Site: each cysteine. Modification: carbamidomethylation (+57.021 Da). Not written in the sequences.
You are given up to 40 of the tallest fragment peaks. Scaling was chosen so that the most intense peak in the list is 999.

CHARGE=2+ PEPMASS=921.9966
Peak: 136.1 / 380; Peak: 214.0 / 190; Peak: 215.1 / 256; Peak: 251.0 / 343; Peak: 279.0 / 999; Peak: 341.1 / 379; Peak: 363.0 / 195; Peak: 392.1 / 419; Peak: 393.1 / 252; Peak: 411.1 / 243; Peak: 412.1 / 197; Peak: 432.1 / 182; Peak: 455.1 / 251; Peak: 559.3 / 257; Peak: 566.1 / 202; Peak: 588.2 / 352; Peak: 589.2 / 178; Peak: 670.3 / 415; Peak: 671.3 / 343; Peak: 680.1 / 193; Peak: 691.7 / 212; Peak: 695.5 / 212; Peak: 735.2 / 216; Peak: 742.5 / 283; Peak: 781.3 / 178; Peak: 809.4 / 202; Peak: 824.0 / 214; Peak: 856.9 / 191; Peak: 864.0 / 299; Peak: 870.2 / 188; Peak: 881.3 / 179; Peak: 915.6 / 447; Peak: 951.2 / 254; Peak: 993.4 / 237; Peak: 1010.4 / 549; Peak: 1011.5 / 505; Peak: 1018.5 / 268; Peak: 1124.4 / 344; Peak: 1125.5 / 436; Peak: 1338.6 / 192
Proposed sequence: DYLLTINPNEPIEALK
Estimated probability: 90%
Alternatives: none close
Monoisotopic mass: 1841.9775 Da | Matched intensity: 37% | Bond coverage: 6 of 15 | Protein: DUF262 domain-containing protein (Tery_0598, Q118N2) | Organism: Trichodesmium erythraeum | Measured neutral mass: 1841.979 Da
Matched peaks:
- b2, 279.0
- y9, 1010.4
- b3, 392.1
- y6, 670.3
- immonium Y, 136.1
- b5-H2O, 588.2
- y10, 1124.4
- a2, 251.0
- y9-NH3, 993.4
- y12, 1338.6
- b5-H2O isotope, 589.2

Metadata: The sample was sourced from Trichodesmium erythraeum IMS101. Sample conditions: strain: IMS101. Cleavage enzyme: trypsin. Instrument used: Orbitrap Fusion. Fragment tolerance: 0.5 m/z.